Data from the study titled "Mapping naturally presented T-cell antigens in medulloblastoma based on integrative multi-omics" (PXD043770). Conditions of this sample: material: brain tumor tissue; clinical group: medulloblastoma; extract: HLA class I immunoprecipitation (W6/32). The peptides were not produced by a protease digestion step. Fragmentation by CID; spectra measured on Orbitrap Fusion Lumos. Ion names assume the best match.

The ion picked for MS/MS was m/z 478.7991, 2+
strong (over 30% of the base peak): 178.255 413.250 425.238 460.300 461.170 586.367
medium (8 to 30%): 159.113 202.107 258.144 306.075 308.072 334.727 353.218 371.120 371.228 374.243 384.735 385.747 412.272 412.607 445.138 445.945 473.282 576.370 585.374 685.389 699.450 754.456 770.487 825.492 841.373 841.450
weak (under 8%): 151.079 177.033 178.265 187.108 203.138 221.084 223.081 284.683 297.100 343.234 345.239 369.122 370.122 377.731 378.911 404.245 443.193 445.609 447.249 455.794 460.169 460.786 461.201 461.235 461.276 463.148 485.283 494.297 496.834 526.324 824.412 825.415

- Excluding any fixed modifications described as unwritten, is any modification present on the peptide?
  No, nothing to report.

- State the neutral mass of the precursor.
  The calculation (m/z − 1.00728) × 2 returns 955.584 Da.

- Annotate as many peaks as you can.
  203.138 y2+ +AL, 473.282 y4+ +NR, 586.367 y5+ +I, 699.450 y6+ +L, 770.487 y7+ +A, 385.747 y7++, 187.108 b2+ +SV, 258.144 b3+ +A, 371.228 b4+ +L, 754.456 b7+ +INR, 377.731 b7++, 825.492 b8+ +A, 413.250 b8++, 353.218 b4-H2O+, 404.245 b8-H2O++, 159.113 a2+, 343.234 a4+

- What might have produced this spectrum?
    SVALINRAL | 0.99

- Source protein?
  Ras GTPase-activating-like protein IQGAP1 (IQGAP1, P46940), residues 459 to 467.

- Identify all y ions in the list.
  y2, y4, y5, y6 and y7.

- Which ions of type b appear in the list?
  b2, b3, b4, b7 and b8.

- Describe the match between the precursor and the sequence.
  The mass error is +2.3 ppm, as the calculated m/z is 478.7980.